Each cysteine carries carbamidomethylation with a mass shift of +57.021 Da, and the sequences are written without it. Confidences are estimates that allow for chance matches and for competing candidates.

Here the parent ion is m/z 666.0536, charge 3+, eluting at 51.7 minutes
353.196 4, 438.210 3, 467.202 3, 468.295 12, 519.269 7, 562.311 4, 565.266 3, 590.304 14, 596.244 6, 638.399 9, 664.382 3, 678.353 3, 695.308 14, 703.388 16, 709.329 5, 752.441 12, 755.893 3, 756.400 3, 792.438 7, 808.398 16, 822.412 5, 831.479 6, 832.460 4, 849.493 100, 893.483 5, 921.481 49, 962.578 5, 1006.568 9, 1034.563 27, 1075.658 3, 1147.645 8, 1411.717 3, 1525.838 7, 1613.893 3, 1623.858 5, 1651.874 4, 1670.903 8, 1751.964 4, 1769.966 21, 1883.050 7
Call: ILVGSHGQELIPNGLHALK
Estimated confidence: near certain, 99%
Modified residues: none
Formula: C90H150N26O25
Explained intensity: 73%
Residues whose order the peaks leave open: S5-G7, G14-L15, H16-K19
Peak assignments:
353.196 4 ?, 438.210 3 ?, 467.202 3 ?, 468.295 12 y4, 519.269 7 internal PNGLH, 562.311 4 ?, 565.266 3 ?, 590.304 14 internal PNGLHA, 596.244 6 ?, 638.399 9 y6, 664.382 3 b7, 678.353 3 ?, 695.308 14 ?, 703.388 16 ?, 709.329 5 ?, 752.441 12 y7, 755.893 3 ?, 756.400 3 ?, 792.438 7 b8, 808.398 16 ?, 822.412 5 ?, 831.479 6 ?, 832.460 4 y8-NH3, 849.493 100 y8, 893.483 5 a9, 921.481 49 b9, 962.578 5 y9, 1006.568 9 a10, 1034.563 27 b10, 1075.658 3 y10, 1147.645 8 b11, 1411.717 3 ?, 1525.838 7 ?, 1613.893 3 y15, 1623.858 5 ?, 1651.874 4 ?, 1670.903 8 y16, 1751.964 4 y17-H2O, 1769.966 21 y17, 1883.050 7 y18

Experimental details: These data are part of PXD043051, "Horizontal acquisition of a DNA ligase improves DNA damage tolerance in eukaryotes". Organism of origin: Adineta vaga. Sample conditions: material: whole animal soluble protein extract. Digestion enzyme: trypsin. Source instrument: timsTOF Pro.